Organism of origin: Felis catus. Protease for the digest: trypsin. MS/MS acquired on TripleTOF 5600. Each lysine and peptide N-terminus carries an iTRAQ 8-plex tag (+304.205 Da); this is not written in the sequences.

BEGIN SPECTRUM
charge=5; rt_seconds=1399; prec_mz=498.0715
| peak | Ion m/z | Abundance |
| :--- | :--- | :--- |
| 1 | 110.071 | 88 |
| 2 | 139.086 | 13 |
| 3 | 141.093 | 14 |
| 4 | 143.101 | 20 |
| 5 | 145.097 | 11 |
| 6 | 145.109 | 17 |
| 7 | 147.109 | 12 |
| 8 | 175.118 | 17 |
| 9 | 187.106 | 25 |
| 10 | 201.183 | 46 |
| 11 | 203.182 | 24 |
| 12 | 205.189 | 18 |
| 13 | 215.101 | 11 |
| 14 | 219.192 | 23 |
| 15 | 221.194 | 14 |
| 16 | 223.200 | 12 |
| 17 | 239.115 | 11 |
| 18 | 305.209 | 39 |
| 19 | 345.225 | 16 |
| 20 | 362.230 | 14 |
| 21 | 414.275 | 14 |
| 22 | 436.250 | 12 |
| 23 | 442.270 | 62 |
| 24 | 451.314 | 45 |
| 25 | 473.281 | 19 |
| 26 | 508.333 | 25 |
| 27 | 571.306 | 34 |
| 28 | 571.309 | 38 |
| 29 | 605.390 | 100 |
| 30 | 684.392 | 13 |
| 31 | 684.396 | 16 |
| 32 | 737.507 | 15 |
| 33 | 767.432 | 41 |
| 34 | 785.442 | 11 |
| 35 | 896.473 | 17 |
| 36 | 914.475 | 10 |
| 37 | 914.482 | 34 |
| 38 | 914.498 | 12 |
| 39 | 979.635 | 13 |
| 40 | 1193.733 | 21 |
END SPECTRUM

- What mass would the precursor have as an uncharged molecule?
  2485.321 Da, calculated as (m/z − 1.00728) × 5.

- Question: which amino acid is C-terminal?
  Lysine, K.

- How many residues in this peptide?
  A total of 17 residues.

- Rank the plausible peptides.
    HELTEISTVDVDTHPGK, probability 99%

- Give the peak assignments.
  110.071 (imm. H); 187.106 (VD-28 internal); 215.101 (VD internal); 305.209 (tag ion); 414.275 (a1); 442.270 (b1); 451.314 (y1); 508.333 (y2); 571.309 (b2); 605.390 (y3); 684.396 (b3); 767.432 (b4-18); 785.442 (b4); 896.473 (b5-18); 914.482 (b5)

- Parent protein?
  AHNAK nucleoprotein (AHNAK, A0ABI8ARF9), residues 111 to 127.

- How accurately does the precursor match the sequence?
  Error -2.5 ppm vs. calculated m/z 498.0728.

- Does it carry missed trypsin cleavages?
  No, none.

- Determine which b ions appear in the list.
  b1, b2, b3, b4 and b5.